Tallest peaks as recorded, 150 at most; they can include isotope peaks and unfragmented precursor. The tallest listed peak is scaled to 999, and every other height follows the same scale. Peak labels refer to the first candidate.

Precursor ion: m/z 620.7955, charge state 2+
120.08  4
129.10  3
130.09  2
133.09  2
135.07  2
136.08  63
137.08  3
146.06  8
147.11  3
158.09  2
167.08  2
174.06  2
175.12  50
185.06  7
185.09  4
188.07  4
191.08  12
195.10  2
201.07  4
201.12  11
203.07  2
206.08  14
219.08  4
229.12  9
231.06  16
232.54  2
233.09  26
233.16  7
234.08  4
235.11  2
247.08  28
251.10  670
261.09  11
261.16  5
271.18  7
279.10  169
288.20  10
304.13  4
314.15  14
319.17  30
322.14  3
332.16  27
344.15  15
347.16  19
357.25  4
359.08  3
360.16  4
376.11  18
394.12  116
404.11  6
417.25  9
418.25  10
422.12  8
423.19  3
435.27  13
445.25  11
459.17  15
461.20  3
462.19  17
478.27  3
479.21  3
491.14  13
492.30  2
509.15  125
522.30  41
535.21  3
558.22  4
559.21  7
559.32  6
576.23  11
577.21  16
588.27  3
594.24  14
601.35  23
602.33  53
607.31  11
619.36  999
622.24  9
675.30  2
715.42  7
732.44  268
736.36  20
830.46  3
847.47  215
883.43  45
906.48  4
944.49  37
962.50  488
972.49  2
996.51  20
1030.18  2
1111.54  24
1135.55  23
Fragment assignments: imm. F (120.08); imm. Y (136.08); imm. Y 13C (137.08); y(1)-NH3 (158.09); int. PS-H2O (167.08); y(1) (175.12); int. PS (185.09); int. DL-CO (201.12); int. DD-CO (203.07); int. DL (229.12); int. DD (231.06); int. FI-CO (233.16); int. SF (235.11); a(2) (251.10); b(2)-H2O (261.09); int. FI (261.16); y(2)-NH3 (271.18); b(2) (279.10); y(2) (288.20); int. PSF-H2O (314.15); int. PSF (332.16); int. DDL (344.15); b(3)-H2O (376.11); b(3) (394.12); y(3)-NH3 (418.25); y(3) (435.27); int. LPSF (445.25); b(4)-H2O (491.14); b(4) (509.15); y(4) (522.30); y(5)-H2O (601.35); y(5)-NH3 (602.33); y(6)-NH3 (715.42); y(6) (732.44); y(7) (847.47); y(8)-H2O (944.49); y(8) (962.50)
Peptide call: DYDDLPSFIR (prob. 99%)
Mods: none
Formula: C56H81N13O19
Calculated monoisotopic mass: 1239.5772 Da
Bond coverage: 7 of 9
From protein: Lon protease homolog, mitochondrial (LOC113493795, A0A7E5VH18)
Protein positions: 921-930
Order taken from the database: D1-Y2, L5-P6

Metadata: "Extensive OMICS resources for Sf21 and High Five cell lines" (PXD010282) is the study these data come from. The study's record names Spodoptera frugiperda and Trichoplusia ni. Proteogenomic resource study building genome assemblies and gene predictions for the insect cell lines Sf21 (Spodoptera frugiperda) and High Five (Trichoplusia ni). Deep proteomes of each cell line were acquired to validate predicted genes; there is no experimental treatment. Digestion was done with trypsin. Note that fragments of known charge are reported as if singly charged.